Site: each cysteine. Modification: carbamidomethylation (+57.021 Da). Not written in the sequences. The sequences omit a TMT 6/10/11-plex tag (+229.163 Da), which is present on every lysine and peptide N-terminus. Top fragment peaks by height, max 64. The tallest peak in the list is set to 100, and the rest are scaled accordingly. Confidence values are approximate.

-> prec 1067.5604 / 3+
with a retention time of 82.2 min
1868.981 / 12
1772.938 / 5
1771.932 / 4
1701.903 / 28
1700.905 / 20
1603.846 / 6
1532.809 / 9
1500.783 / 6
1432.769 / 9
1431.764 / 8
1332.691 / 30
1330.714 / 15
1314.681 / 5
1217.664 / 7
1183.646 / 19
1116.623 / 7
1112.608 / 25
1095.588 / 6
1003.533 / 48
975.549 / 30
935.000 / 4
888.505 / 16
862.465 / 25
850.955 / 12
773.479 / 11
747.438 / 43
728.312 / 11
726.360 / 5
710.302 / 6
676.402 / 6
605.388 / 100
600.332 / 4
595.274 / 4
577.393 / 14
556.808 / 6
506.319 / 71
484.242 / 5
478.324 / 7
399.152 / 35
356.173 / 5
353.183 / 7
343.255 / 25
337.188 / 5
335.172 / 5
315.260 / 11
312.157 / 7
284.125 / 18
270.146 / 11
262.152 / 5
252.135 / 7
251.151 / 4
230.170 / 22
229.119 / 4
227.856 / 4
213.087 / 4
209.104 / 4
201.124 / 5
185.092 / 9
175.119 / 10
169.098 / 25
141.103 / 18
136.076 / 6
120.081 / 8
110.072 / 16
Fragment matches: y1 at 175.119; y2 at 262.152; y6 at 676.402; y7 at 747.438; y8 at 862.465; y9 at 975.549; y10 at 1112.608; y10++ at 556.808; y11 at 1183.646; y12 at 1330.714; y13 at 1431.764; y14 at 1532.809; y15 at 1603.846; y16 at 1700.905; y16++ at 850.955; y17 at 1771.932; y18 at 1868.981; y18++ at 935.000; b1 at 343.255; b2 at 506.319; b3 at 605.388; b5 at 773.479; b6 at 888.505; b7 at 1003.533; b8 at 1116.623; b9 at 1217.664; b10 at 1332.691; b12 at 1500.783; y10-NH3 at 1095.588; b10-H2O at 1314.681; a1 at 315.260; a2 at 478.324; a3 at 577.393; internal-PA-CO at 141.103; internal-PA at 169.098; internal-DP-CO at 185.092; internal-TV at 201.124; internal-AH at 209.104; internal-DP at 213.087; internal-DL at 229.119; internal-HL at 251.151; internal-PAT-H2O at 252.135; internal-PAT at 270.146; internal-PAD at 284.125; internal-PAPA at 337.188; internal-FAH at 356.173; internal-PADD at 399.152; immonium H at 110.072; immonium F at 120.081; immonium Y at 136.076; tag ion at 230.170; y13 13C at 1432.769; y16 13C at 1701.903; y17 13C at 1772.938
Ranked matches:
* IYVPADDLTDPAPATTFAHLDATTVLSR, very strong, 99%
Mods: only the fixed ones | Calculated monoisotopic mass: 3199.6604 Da | Mass error: -0.3 ppm | Explained intensity: 94% | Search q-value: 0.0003

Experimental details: The sample derives from Drosophila melanogaster. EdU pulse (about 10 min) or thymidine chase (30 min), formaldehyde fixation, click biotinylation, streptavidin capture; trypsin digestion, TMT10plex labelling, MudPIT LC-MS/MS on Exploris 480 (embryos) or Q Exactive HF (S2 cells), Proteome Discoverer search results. Sample details: extract: iPOND streptavidin pull-down of EdU-labelled nascent chromatin; multiplexed conditions: EdU pulse and thymidine chase replicates. Protease used: trypsin. The method of fragmentation was HCD.